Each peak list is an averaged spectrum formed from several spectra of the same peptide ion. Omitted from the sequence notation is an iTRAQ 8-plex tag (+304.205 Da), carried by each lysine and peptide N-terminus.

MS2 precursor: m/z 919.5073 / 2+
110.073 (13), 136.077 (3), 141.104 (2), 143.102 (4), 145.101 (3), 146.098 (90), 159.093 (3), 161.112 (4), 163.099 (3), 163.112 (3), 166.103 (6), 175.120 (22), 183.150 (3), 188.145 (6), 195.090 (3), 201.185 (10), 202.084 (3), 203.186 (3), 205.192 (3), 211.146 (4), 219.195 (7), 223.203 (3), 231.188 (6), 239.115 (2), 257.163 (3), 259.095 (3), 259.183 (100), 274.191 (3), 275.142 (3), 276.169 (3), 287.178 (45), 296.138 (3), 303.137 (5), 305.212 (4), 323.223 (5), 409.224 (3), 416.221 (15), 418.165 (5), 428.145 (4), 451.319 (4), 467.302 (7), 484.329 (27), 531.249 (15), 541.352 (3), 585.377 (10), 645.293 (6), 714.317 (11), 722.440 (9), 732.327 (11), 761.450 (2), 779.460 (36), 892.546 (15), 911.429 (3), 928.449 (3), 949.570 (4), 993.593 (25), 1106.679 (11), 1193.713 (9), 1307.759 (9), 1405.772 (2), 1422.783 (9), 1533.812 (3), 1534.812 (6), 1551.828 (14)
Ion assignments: 175.120 [y1] | 274.191 [y2] | 484.329 [y4] | 585.377 [y5] | 722.440 [y6] | 779.460 [y7] | 892.546 [y8] | 993.593 [y9] | 1106.679 [y10] | 1193.713 [y11] | 1307.759 [y12] | 1422.783 [y13] | 257.163 [y2-NH3] | 467.302 [y4-NH3] | 761.450 [y7-H2O] | 296.138 [internal-GHT] | 409.224 [internal-TIGH] | 416.221 [internal-NSLT] | 110.073 [imm. H] | 305.212 [tag ion]
Possible identities:
  E(pyro)DNSLTIGHTPLVR: very strong, 99%
Mods: cyclisation to pyroglutamate on E1
Molecular formula: C73[13C]7H132N23[15N]O25
Calculated mass: 1837.0001 Da
Share of listed intensity explained: 35%
Source protein: Cysteine synthase A (cysK, P0ABK5)
Position in protein: 6-19

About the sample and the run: Species sampled: Escherichia coli. These are HCD spectra.